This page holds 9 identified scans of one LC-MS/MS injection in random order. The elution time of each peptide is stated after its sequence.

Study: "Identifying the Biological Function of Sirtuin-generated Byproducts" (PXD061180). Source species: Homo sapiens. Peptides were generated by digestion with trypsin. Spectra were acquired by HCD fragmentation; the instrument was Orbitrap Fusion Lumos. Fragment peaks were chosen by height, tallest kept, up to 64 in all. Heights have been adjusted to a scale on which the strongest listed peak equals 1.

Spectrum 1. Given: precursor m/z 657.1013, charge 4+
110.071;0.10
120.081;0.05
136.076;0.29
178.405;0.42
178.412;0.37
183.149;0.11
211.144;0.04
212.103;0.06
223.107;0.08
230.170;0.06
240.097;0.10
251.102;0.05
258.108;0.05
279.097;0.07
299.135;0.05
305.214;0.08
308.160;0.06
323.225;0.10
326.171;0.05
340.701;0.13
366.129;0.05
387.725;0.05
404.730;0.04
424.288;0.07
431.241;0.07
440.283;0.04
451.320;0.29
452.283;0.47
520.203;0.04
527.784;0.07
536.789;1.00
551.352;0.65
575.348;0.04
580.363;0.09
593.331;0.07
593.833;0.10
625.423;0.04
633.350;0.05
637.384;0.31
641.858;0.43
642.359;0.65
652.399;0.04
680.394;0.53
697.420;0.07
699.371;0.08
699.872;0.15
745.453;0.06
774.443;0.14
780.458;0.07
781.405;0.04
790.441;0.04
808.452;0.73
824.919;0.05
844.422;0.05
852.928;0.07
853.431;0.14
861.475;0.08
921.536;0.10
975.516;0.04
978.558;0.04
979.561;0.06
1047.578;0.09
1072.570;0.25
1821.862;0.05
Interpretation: [TMTpro]-FVEQLGSYDPLPNSHGEK[TMTpro]
Estimated probability: 99%
Labelled peaks:
- immonium H, 110.07
- immonium F, 120.08
- immonium Y, 136.08
- int. PL-CO, 183.15
- int. PL, 211.14
- int. PN, 212.10
- int. SY-CO, 223.11
- int. EQ-H2O, 240.10
- int. SY, 251.10
- int. EQ, 258.11
- int. YD, 279.10
- int. PNS, 299.14
- cleaved tag, 305.21
- int. DPL, 326.17
- int. SYD, 366.13
- y4^2+, 387.73
- a1, 424.29
- y5^2+, 431.24
- y1, 451.32
- b1, 452.28
- y7-H2O^2+, 527.78
- y7^2+, 536.79
- b2, 551.35
- y2, 580.36
- y8^2+, 593.33
- y8^2+ iso1, 593.83
- y9-NH3^2+, 633.35
- y3, 637.38
- y9^2+, 641.86
- y9^2+ iso1, 642.36
- a3, 652.40
- b3, 680.39
- y10^2+, 699.37
- y4, 774.44
- a4, 780.46
- b4-H2O, 790.44
- b4, 808.45
- y13-NH3^2+, 844.42
- y13^2+, 852.93
- y13^2+ iso1, 853.43
- y5, 861.48
- b5, 921.54
- y6, 975.52
- b6, 978.56
- b7-H2O, 1047.58
- y7, 1072.57
RT: 64.1 min

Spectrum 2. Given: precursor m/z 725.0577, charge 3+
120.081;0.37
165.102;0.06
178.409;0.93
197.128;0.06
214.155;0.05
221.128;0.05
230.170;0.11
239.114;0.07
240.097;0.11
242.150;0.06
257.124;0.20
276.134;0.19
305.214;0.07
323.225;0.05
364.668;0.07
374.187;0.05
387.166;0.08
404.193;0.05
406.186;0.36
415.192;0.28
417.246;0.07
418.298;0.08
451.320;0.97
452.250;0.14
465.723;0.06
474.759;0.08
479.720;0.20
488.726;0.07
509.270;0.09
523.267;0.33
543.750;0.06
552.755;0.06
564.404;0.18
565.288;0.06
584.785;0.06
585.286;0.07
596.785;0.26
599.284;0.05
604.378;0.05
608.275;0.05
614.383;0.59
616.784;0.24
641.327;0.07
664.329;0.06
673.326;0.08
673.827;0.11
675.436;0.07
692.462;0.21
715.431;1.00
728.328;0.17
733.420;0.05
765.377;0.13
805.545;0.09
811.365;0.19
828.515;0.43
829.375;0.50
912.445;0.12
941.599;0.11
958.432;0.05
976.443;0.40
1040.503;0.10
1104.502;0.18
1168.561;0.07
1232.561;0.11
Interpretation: [TMTpro]-M[Oxidation]M[Oxidation]ETFQQLITYK[TMTpro]
Estimated probability: 99%
Labelled peaks:
- immonium F, 120.08
- int. QL-CO, 214.16
- int. QL, 242.15
- int. QQ, 257.12
- int. FQ, 276.13
- cleaved tag, 305.21
- int. FQQ, 404.19
- y1, 451.32
- b1, 452.25
- b2, 599.28
- y2, 614.38
- b3-CH4SO, 664.33
- y3, 715.43
- b3, 728.33
- b4-CH4SO, 765.38
- b4-H2O, 811.37
- y4, 828.52
- b4, 829.38
- b5-CH4SO, 912.45
- y5, 941.60
- b5-H2O, 958.43
- b5, 976.44
- b6-CH4SO, 1040.50
- b6, 1104.50
- b7-CH4SO, 1168.56
- b7, 1232.56
RT: 64.8 min

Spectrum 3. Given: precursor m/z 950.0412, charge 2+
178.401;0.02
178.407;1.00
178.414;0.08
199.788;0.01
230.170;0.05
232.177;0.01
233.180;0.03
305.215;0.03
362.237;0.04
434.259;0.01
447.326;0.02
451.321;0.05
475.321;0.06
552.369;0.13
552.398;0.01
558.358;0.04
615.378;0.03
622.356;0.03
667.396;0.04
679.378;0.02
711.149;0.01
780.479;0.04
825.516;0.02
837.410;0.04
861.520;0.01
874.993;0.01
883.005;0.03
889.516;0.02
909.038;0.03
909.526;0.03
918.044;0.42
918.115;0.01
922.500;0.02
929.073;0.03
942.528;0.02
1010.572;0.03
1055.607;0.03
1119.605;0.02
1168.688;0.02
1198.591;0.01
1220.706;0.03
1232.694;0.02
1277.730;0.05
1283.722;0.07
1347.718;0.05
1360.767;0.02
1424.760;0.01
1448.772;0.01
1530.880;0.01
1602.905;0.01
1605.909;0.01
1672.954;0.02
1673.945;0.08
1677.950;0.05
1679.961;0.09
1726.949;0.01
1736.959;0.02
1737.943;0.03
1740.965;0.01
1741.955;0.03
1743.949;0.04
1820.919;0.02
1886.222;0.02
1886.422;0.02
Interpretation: [TMTpro]-GLM[Oxidation]GPLTELDTK[TMTpro]
Estimated probability: 99%
Labelled peaks:
- cleaved tag, 305.22
- b1, 362.24
- a2, 447.33
- y1, 451.32
- b2, 475.32
- y2, 552.37
- b3-CH4SO, 558.36
- b4-CH4SO, 615.38
- b3, 622.36
- y3, 667.40
- b4, 679.38
- y4, 780.48
- b6-CH4SO, 825.52
- a6, 861.52
- b6, 889.52
- y5, 909.53
- precursor-CH4SO^2+, 918.04
- y6, 1010.57
- b8-CH4SO, 1055.61
- b8, 1119.61
- b9-CH4SO, 1168.69
- y8, 1220.71
- b9, 1232.69
- y9, 1277.73
- b10-CH4SO, 1283.72
- b10, 1347.72
- y10-CH4SO, 1360.77
- y10, 1424.76
- b11, 1448.77
RT: 61.9 min

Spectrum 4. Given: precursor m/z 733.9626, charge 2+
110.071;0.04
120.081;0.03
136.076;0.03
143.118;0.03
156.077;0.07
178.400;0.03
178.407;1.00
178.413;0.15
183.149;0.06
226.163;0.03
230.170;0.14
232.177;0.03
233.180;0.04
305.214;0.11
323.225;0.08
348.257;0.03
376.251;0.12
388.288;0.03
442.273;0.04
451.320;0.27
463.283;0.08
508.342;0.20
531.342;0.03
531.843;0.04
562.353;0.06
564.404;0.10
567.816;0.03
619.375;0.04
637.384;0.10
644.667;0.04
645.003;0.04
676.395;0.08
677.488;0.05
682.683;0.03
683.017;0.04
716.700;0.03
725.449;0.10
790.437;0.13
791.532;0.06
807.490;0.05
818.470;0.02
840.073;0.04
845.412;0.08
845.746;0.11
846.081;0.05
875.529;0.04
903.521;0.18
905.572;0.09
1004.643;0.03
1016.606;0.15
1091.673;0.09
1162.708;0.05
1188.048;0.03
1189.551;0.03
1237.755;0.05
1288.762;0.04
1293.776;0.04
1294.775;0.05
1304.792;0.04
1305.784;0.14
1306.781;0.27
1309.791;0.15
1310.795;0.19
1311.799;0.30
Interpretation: [TMTpro]-ASVNNLLK[TMTpro]
Estimated probability: 99%
Labelled peaks:
- cleaved tag, 305.21
- a1, 348.26
- b1, 376.25
- y1, 451.32
- b2, 463.28
- b3, 562.35
- y2, 564.40
- b4, 676.40
- y3, 677.49
- precursor-NH3^2+, 725.45
- b5, 790.44
- y4, 791.53
- a6, 875.53
- b6, 903.52
- y5, 905.57
- y6, 1004.64
- b7, 1016.61
- y7, 1091.67
RT: 40.8 min

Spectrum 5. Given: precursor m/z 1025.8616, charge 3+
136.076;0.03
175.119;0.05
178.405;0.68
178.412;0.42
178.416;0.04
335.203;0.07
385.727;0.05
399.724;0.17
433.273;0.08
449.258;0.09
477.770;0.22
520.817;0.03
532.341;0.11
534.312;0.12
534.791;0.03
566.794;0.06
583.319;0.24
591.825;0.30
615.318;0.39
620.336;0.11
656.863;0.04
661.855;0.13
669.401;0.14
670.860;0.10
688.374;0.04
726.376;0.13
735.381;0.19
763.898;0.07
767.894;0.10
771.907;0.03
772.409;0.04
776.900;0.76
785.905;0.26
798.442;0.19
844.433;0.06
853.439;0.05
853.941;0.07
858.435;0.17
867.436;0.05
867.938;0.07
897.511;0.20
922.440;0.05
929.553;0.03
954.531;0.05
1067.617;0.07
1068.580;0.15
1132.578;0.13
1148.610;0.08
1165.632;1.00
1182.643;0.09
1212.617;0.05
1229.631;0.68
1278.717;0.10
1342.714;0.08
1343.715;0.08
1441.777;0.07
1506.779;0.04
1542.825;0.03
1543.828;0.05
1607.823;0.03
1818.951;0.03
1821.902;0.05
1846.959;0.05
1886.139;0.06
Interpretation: [TMTpro]-QVHEVGLDGTETYLPPLSM[Oxidation]SQNLAR
Estimated probability: 99%
Labelled peaks:
- immonium Y, 136.08
- y1, 175.12
- b3^2+, 335.20
- b4^2+, 399.72
- b1, 433.27
- b5^2+, 449.26
- b6^2+, 477.77
- b2, 532.34
- b7^2+, 534.31
- y10-CH4SO^2+, 534.79
- y10^2+, 566.79
- y11-CH4SO^2+, 583.32
- b8^2+, 591.83
- y11^2+, 615.32
- b9^2+, 620.34
- b10-H2O^2+, 661.86
- b3, 669.40
- b10^2+, 670.86
- y6, 688.37
- b11-H2O^2+, 726.38
- b11^2+, 735.38
- b12-H2O^2+, 776.90
- b12^2+, 785.91
- b4, 798.44
- b13-H2O^2+, 858.44
- b13^2+, 867.44
- b13^2+ iso1, 867.94
- b5, 897.51
- y8, 922.44
- b6, 954.53
- b7, 1067.62
- y10-CH4SO, 1068.58
- y10, 1132.58
- y11-CH4SO, 1165.63
- b8, 1182.64
- y11, 1229.63
- y12-CH4SO, 1278.72
- y12, 1342.71
- y12 iso1, 1343.72
- y13-CH4SO, 1441.78
- y14-CH4SO, 1542.83
- y14-CH4SO iso1, 1543.83
- a14, 1818.95
- b14, 1846.96
RT: 59.7 min

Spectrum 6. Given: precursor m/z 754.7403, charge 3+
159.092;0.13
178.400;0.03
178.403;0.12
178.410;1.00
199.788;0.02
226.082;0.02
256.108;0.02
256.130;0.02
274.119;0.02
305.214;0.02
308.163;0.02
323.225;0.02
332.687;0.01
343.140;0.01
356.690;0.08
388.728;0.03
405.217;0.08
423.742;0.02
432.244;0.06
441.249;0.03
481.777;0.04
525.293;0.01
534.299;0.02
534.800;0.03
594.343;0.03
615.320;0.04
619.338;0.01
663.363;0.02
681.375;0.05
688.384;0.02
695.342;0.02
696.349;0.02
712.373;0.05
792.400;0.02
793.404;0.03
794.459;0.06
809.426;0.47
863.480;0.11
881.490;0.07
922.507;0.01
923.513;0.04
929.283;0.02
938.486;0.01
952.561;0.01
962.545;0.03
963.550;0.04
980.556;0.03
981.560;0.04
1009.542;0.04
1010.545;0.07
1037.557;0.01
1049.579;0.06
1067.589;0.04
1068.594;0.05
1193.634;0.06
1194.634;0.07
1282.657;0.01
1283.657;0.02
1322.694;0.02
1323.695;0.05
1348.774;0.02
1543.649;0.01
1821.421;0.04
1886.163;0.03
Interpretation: [TMTpro]-STTSLSVSWSIPPPQQSR
Estimated probability: 99%
Labelled peaks:
- immonium W, 159.09
- int. SW-H2O, 256.11
- int. SW, 274.12
- cleaved tag, 305.21
- y5^2+, 308.16
- y6^2+, 356.69
- y7^2+, 405.22
- b3, 594.34
- y5, 615.32
- b4-H2O, 663.36
- b4, 681.38
- y6-NH3, 695.34
- y6, 712.37
- y7-NH3, 792.40
- b5, 794.46
- y7, 809.43
- b6-H2O, 863.48
- b6, 881.49
- y8, 922.51
- a7, 952.56
- b7-H2O, 962.55
- b7-H2O iso1, 963.55
- b7, 980.56
- y9, 1009.54
- b8-H2O, 1049.58
- b8, 1067.59
- b8 iso1, 1068.59
- y11, 1282.66
- y11 iso1, 1283.66
- b10-H2O, 1322.69
RT: 56.5 min

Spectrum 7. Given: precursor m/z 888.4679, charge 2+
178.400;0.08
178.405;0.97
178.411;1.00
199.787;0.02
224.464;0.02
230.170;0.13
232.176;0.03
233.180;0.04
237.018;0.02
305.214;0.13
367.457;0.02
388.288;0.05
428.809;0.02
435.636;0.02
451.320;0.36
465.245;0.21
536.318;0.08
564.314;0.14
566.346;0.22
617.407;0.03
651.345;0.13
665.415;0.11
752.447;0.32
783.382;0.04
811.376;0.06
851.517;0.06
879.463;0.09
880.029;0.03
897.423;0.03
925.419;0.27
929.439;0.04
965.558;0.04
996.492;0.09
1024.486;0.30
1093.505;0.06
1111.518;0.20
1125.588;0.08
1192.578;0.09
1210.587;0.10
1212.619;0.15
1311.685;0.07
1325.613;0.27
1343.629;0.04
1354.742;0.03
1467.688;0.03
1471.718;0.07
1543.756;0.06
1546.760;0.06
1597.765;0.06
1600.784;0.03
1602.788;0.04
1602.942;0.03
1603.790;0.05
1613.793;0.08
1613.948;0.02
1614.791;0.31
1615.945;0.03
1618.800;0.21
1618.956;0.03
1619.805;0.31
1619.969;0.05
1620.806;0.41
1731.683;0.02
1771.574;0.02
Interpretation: [TMTpro]-C[Carbamidomethyl]VSC[Carbamidomethyl]NVSVDK[TMTpro]
Estimated probability: 99%
Labelled peaks:
- cleaved tag, 305.21
- y1, 451.32
- b1, 465.25
- a2, 536.32
- b2, 564.31
- y2, 566.35
- b3, 651.35
- y3, 665.42
- y4, 752.45
- a4, 783.38
- b4, 811.38
- y5, 851.52
- precursor-H2O^2+, 879.46
- a5, 897.42
- b5, 925.42
- y6, 965.56
- a6, 996.49
- b6, 1024.49
- b7-H2O, 1093.51
- b7, 1111.52
- y7, 1125.59
- b8-H2O, 1192.58
- b8, 1210.59
- y8, 1212.62
- y9, 1311.69
- b9, 1325.61
RT: 17.9 min

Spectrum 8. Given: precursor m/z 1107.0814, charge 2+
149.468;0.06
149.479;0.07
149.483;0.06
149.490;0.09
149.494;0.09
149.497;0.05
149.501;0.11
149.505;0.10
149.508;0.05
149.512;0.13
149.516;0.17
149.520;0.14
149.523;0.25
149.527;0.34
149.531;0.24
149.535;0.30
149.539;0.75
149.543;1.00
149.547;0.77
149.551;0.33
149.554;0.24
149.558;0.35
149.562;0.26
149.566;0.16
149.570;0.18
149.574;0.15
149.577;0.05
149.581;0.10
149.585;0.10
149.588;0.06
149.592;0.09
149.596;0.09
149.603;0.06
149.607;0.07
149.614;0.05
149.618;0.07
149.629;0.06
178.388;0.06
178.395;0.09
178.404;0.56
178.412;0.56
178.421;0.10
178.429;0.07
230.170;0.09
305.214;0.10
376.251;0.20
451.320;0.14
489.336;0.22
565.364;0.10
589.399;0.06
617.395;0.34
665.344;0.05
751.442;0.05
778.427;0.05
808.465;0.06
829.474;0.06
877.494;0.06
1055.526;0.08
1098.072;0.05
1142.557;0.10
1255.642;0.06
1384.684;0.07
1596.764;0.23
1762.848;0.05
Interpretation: [TMTpro]-AIQPDELSSC[Carbamidomethyl]GWNK[TMTpro]
Estimated probability: 99%
Labelled peaks:
- cleaved tag, 305.21
- b1, 376.25
- y1, 451.32
- b2, 489.34
- y2, 565.36
- a3, 589.40
- b3, 617.40
- y3, 751.44
- y4, 808.47
- b5, 829.47
- y6, 1055.53
- precursor-H2O^2+, 1098.07
- y7, 1142.56
- y8, 1255.64
- y9, 1384.68
- y11, 1596.76
- b13, 1762.85
RT: 47.1 min

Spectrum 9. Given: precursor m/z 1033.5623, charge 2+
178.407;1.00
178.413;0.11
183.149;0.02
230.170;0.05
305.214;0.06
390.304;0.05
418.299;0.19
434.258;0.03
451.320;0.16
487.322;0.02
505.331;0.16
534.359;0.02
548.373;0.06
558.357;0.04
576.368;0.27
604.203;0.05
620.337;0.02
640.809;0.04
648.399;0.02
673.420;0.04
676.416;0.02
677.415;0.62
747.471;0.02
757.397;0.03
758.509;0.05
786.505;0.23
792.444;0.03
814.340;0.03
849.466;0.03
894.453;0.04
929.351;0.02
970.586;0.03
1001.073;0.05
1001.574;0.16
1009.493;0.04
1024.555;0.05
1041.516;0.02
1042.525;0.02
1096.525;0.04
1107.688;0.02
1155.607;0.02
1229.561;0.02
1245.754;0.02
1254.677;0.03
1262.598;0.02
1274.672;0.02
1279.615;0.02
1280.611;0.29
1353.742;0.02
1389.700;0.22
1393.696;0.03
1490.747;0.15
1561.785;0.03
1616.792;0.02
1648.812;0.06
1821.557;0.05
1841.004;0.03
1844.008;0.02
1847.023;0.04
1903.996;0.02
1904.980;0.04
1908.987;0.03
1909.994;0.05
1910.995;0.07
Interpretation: [TMTpro]-LSAPLPSSC[Carbamidomethyl]GDPEK[TMTpro]
Estimated probability: 99%
Labelled peaks:
- cleaved tag, 305.21
- a1, 390.30
- b1, 418.30
- y1, 451.32
- b2-H2O, 487.32
- b2, 505.33
- a3, 548.37
- b3-H2O, 558.36
- b3, 576.37
- int. PSSC[Carbamidomethyl]GD, 604.20
- y9^2+, 640.81
- b4, 673.42
- y3, 677.42
- a5, 758.51
- b5, 786.51
- y4, 792.44
- y5, 849.47
- b7, 970.59
- y6, 1009.49
- precursor-H2O^2+, 1024.56
- y7, 1096.53
- y9-H2O, 1262.60
- b10, 1274.67
- y9, 1280.61
- b11, 1389.70
- y10, 1393.70
- y11, 1490.75
- y12, 1561.79
- y13, 1648.81
RT: 39.0 min